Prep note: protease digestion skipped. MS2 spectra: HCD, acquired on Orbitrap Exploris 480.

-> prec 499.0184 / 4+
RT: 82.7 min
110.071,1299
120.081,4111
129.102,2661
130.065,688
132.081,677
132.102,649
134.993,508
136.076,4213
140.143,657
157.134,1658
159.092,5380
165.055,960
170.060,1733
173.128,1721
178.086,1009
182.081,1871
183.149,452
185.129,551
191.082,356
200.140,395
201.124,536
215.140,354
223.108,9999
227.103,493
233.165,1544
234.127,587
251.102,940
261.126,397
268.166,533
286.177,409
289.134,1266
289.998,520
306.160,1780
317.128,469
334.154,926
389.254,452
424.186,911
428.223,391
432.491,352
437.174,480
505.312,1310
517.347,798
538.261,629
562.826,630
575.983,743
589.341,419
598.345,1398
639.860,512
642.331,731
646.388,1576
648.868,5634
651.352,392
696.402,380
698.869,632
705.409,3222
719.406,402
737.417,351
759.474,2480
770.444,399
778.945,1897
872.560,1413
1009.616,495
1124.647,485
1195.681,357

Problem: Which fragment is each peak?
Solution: 110.07 [immonium H]; 120.08 [immonium F]; 136.08 [immonium Y]; 159.09 [immonium W]; 215.14 [int IT]; 223.11 [a2]; 251.10 [b2]; 268.17 [int ITA-H2O]; 286.18 [int ITA]; 306.16 [int WF-CO]; 334.15 [int WF]; 389.25 [y3]; 505.31 [y8^2+]; 517.35 [y4]; 562.83 [y9^2+]; 589.34 [y10-H2O^2+]; 598.35 [y10^2+]; 639.86 [y11-H2O^2+]; 646.39 [y5]; 648.87 [y11^2+]; 696.40 [y12-H2O^2+]; 705.41 [y12^2+]; 759.47 [y6]; 778.95 [y13^2+]; 872.56 [y7]; 1009.62 [y8]; 1124.65 [y9]; 1195.68 [y10]

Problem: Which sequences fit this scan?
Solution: SYWFITADHLIEKLRT
Conf.: very high